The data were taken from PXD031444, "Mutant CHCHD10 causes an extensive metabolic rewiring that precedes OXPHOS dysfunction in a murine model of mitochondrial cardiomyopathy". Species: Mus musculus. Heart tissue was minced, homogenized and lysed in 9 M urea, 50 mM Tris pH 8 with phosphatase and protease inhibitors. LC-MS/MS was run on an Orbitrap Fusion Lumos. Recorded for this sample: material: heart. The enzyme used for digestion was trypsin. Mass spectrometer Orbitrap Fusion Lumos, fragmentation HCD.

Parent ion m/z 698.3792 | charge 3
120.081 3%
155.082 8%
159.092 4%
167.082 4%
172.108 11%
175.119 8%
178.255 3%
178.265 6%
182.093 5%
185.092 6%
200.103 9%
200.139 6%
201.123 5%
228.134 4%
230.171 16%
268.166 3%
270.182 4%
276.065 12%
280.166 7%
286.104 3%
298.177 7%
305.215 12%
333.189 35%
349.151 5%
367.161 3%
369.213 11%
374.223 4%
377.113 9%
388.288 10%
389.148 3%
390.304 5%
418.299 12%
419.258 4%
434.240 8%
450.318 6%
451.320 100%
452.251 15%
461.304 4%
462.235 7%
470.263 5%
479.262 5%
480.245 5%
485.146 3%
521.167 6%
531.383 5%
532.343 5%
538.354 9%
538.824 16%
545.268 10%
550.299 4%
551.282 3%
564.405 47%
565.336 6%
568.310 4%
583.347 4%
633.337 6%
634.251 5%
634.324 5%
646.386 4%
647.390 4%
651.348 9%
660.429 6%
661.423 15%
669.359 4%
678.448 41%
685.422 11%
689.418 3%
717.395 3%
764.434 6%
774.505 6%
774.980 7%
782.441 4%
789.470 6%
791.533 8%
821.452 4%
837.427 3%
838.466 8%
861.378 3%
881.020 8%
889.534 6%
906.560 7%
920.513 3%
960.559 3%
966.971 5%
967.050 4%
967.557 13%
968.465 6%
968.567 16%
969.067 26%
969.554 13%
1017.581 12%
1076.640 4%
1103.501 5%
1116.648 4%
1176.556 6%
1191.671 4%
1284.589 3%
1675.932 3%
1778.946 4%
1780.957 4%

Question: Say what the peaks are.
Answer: 451.320: y1 +K(tmtpro); 564.405: y2 +L; 678.448: y3 +N; 791.533: y4 +L; 906.560: y5 +D; 200.103: b2 +QA; 568.310: b6; 669.359: b7 +T; 782.441: b8 +I; 661.423: y3-NH3; 774.505: y4-NH3; 889.534: y5-NH3; 182.093: b2-H2O; 367.161: b4-NH3; 479.262: b5-H2O; 480.245: b5-NH3; 550.299: b6-H2O; 551.282: b6-NH3; 651.348: b7-H2O; 764.434: b8-H2O; 821.452: b9-H2O; 1284.589: b13-H2O; 172.108: a2; 280.166: int PSI-H2O; 298.177: int PSI; 369.213: int APSI; 377.113: int TC(cam)D; 389.148: int C(cam)DL; 470.263: int PSIAT; 583.347: int PSIATI; 305.215: whole tag

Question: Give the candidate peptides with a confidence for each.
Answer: QAPSIATIGSTC(cam)DLNLK(tmtpro), 0.99

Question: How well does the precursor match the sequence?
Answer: The mass error is -0.1 ppm, as the calculated m/z is 698.3792.

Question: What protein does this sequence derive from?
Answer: Filamin-C (Flnc, Q8VHX6), residues 2144 to 2160.

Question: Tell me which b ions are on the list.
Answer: b2, b6, b7 and b8.

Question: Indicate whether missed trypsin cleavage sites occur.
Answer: There are none.